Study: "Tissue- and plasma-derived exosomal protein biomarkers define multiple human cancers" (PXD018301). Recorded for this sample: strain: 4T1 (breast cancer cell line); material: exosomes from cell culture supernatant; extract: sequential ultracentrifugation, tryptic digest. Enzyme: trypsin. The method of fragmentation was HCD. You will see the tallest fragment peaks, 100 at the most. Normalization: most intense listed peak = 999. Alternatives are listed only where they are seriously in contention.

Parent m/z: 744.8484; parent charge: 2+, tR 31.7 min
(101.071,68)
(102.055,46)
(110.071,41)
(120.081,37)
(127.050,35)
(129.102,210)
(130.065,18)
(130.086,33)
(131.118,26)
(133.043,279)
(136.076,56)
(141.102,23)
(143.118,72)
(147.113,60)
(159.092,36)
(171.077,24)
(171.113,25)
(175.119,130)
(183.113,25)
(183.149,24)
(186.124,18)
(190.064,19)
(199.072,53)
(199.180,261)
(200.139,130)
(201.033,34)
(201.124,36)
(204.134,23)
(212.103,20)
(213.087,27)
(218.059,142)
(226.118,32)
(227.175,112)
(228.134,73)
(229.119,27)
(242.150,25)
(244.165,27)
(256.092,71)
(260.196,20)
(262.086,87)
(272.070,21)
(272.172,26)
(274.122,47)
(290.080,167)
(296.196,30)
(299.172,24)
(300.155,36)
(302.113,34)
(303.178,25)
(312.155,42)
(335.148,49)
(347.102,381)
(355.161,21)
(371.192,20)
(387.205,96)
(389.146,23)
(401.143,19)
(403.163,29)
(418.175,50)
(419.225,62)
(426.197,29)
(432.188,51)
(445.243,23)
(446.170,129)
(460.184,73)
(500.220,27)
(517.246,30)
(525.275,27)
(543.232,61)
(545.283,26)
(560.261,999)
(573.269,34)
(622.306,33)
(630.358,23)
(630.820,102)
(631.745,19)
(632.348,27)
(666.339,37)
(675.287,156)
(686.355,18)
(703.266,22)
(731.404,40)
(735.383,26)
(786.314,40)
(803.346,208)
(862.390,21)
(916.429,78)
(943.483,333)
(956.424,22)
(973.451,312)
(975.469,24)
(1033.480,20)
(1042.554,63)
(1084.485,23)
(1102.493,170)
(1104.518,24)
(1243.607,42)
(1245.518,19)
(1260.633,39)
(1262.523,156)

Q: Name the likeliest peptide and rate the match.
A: LLC[+57.0215]EGLQDPQC[+57.0215]R
Reliability: 99%
Other contenders: none close

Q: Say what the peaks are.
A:
175.119 y1
335.148 y2
560.261 y4
675.287 y5
803.346 y6
916.429 y7
973.451 y8
1102.493 y9
1262.523 y10
227.175 b2
387.205 b3
573.269 b5
686.355 b6
543.232 y4-NH3
786.314 y6-NH3
956.424 y8-NH3
1084.485 y9-H2O
199.180 a2
143.118 int(GL-CO)
171.113 int(GL)
213.087 int(DP)
226.118 int(PQ)
242.150 int(LQ)
262.086 int(C[+57.0215]E-CO)
272.070 int(C[+57.0215]E-H2O)
274.122 int(LC[+57.0215])
290.080 int(C[+57.0215]E)
299.172 int(GLQ)
300.155 int(EGL)
347.102 int(C[+57.0215]EG)
403.163 int(LC[+57.0215]E)
460.184 int(LC[+57.0215]EG)
101.071 imm Q
102.055 imm E
133.043 imm C(cam)

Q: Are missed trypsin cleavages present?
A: No, none.

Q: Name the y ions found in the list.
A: y1, y2, y4, y5, y6, y7, y8, y9 and y10.

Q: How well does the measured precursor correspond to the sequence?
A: By calculation the m/z is 744.8503, which means an error of -2.6 ppm.

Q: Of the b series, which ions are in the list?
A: b2, b3, b5 and b6.